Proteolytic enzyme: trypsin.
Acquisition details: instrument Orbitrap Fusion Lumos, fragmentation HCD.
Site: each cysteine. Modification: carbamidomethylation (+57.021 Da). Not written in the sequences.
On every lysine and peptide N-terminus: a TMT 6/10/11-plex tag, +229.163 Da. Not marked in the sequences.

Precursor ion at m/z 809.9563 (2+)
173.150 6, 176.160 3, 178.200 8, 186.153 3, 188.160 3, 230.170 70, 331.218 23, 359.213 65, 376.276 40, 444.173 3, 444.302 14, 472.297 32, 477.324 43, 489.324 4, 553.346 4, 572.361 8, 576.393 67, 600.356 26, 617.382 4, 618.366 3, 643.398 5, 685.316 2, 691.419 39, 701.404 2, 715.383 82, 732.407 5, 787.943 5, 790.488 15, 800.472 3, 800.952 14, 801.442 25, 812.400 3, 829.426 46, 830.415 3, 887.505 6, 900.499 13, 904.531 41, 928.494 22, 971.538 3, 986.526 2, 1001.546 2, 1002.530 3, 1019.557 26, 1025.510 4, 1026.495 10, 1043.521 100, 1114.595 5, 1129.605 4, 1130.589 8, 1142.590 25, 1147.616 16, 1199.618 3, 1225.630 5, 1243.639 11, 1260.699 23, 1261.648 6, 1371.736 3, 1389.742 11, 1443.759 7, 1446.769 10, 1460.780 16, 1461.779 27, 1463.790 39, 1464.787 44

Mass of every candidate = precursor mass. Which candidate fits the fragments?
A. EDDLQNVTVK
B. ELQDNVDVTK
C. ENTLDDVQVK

Answer: B (ELQDNVDVTK).

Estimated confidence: 0.99
Annotation:
cleaved tag 230.170
a1 331.218
b1 359.213
y1 376.276
internal-DNVD 444.173
a2 444.302
b2 472.297
y2 477.324
a3 572.361
y3 576.393
b3 600.356
y4 691.419
b4 715.383
y5 790.488
parent-H2O^2+ 800.952
parent-NH3^2+ 801.442
b5-NH3 812.400
b5 829.426
y6-NH3 887.505
a6 900.499
y6 904.531
b6 928.494
y7-H2O 1001.546
y7-NH3 1002.530
y7 1019.557
b7-H2O 1025.510
b7-NH3 1026.495
b7 1043.521
a8 1114.595
y8-H2O 1129.605
y8-NH3 1130.589
b8 1142.590
y8 1147.616
b9-H2O 1225.630
b9 1243.639
y9 1260.699